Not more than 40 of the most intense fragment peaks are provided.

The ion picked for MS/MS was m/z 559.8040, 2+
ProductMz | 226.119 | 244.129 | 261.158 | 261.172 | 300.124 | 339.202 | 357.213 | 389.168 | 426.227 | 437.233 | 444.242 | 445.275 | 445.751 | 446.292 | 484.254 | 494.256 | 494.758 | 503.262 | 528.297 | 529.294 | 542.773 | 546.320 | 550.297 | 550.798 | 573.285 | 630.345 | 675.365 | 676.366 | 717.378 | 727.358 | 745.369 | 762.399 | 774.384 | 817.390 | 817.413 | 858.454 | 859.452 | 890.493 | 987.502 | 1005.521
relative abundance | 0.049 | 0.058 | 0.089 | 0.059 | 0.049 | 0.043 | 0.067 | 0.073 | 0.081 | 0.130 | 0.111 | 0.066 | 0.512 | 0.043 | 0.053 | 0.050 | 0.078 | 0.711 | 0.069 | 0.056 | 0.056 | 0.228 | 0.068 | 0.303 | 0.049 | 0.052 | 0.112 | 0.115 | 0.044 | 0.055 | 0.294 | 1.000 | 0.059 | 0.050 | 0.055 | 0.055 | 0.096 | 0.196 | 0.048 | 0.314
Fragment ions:
261.158: y_2 +NK
445.275: y_4 +AL
546.320: y_5 +T
675.365: y_6 +E
762.399: y_7 +S
890.493: y_8 +K
445.751: y_8 2+
1005.521: y_9 +D
503.262: y_9 2+
357.213: b_3 +IDK
444.242: b_4 +S
573.285: b_5 +E
745.369: b_7 +TA
858.454: b_8 +L
244.129: y_2-NH3
529.294: y_5-NH3
437.233: y_8-NH3 2+
987.502: y_9-H2O
494.256: y_9-H2O 2+
494.758: y_9-NH3 2+
339.202: b_3-H2O
426.227: b_4-H2O
727.358: b_7-H2O
717.378: a_7
550.798: p-H2O 2+
389.168: int. SETA
Best hit: IDKSETALNK
ID confidence: very strong, 99%
Elemental formula: C47H83N13O18
Monoisotopic mass: 1117.5979 Da
Measured neutral mass: 1117.593 Da
Residues whose order the peaks leave open: N9-K10

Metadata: The origin of the sample is Flavobacterium sp. F52. Conditions of this sample: strain: DSM2064 (UW101); material: whole cells; medium: minimal A medium with xyloglucan. Digestion was done with trypsin. The peptides were measured on Orbitrap Fusion.